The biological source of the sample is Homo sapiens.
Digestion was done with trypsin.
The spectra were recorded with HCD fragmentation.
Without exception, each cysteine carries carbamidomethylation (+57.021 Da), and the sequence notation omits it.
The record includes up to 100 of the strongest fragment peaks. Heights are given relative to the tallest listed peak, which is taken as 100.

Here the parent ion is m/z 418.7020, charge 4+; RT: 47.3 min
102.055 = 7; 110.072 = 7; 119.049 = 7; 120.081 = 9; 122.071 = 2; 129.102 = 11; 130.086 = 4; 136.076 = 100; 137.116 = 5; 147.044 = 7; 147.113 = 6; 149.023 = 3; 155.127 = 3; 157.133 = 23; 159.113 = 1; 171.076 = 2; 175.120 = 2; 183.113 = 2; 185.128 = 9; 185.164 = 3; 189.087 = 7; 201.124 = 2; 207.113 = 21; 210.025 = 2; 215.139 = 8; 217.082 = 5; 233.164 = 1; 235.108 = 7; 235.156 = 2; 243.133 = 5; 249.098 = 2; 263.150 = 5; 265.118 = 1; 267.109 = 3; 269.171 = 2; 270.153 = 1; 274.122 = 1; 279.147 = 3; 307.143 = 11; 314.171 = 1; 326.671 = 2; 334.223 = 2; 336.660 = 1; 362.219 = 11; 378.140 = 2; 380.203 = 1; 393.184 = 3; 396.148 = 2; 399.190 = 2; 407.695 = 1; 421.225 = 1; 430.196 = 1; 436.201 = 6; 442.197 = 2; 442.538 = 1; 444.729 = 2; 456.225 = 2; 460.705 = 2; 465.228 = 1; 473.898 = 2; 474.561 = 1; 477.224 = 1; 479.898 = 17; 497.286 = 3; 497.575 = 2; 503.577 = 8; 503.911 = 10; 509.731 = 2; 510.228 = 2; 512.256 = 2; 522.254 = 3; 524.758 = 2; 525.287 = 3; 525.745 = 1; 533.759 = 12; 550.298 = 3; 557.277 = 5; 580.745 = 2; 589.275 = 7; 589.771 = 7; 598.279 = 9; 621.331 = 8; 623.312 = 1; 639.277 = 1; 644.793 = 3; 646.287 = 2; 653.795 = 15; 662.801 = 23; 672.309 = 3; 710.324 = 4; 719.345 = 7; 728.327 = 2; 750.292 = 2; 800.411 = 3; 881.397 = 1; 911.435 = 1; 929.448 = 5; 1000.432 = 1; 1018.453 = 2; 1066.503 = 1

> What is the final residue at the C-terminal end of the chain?
Lysine (K).

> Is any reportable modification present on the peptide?
Nope.

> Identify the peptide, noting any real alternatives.
YALEEHEKDHLCK
Estimated confidence: 0.99

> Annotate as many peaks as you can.
y1 at 147.113, y2 at 307.143, y4 2+ at 279.147, y5 at 672.309, y5 2+ at 336.660, y6 at 800.411, y7 at 929.448, y7 2+ at 465.228, y8 at 1066.503, y8 2+ at 533.759, y9 2+ at 598.279, y9 3+ at 399.190, y10 2+ at 662.801, y11 2+ at 719.345, y11 3+ at 479.898, y12 3+ at 503.577, b2 at 235.108, y1-H2O at 129.102, y1-NH3 at 130.086, y7-H2O at 911.435, y7-H2O 2+ at 456.225, y8-H2O 2+ at 524.758, y9-H2O 2+ at 589.275, y9-NH3 2+ at 589.771, y10-H2O 2+ at 653.795, a2 at 207.113, internal AL-CO at 157.133, internal AL at 185.128, internal LE-CO at 215.139, internal LE at 243.133, internal EH-H2O at 249.098, internal EH at 267.109, internal LC at 274.122, internal ALE at 314.171, internal EEH-H2O at 378.140, internal EEH at 396.148, internal HEKD at 510.228, Imm-E at 102.055, Imm-H at 110.072, Imm-Y at 136.076, y12 3+ M+1 at 503.911

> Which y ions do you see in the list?
y1, y2, y4, y5, y6, y7, y8, y9, y10, y11 and y12.

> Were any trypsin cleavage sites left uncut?
No cut occurred after K8, so the count is 1.